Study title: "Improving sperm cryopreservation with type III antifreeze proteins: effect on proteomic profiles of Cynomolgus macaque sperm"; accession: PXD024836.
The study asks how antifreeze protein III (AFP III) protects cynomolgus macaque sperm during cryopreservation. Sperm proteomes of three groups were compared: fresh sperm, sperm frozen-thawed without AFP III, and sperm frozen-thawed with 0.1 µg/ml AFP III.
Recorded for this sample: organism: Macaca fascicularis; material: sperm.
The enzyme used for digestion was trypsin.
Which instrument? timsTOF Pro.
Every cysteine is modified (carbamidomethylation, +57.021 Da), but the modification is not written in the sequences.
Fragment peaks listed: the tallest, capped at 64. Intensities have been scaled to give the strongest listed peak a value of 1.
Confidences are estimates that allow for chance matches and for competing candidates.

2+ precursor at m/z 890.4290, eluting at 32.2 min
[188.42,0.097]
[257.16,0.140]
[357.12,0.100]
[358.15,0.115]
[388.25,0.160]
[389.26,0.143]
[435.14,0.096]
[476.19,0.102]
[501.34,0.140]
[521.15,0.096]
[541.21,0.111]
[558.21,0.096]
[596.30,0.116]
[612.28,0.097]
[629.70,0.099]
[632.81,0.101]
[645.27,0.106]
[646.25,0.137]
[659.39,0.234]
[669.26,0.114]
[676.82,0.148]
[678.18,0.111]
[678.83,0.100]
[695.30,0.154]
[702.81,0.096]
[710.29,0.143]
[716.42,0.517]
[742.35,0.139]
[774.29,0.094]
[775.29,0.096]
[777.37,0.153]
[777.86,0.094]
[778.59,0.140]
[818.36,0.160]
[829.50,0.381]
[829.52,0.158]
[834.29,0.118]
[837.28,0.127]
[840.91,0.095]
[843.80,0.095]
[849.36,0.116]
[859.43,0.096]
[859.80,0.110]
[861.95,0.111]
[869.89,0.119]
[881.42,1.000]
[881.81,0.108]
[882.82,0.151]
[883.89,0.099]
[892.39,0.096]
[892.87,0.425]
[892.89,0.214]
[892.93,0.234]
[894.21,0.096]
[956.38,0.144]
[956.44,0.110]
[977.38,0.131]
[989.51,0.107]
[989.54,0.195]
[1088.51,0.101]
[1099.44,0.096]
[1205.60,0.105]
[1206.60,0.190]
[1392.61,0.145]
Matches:
1. QVAEM(ox)SECLGSALIQK (prob. 0.90)
PTMs: oxidation on M5
Monoisotopic mass: 1778.8543 Da
Precursor mass error: -6.1 ppm
Intensity explained: 28%
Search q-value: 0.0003
Observed mass: 1778.843 Da
Annotation: 257.16: y2-H2O; 501.34: y4; 558.21: b5-NH3; 676.82: y12(2+); 716.42: y7; 774.29: b7-NH3; 829.52: y8; 881.42: parent-H2O(2+); 989.54: y9; 1205.60: y11; 1392.61: b13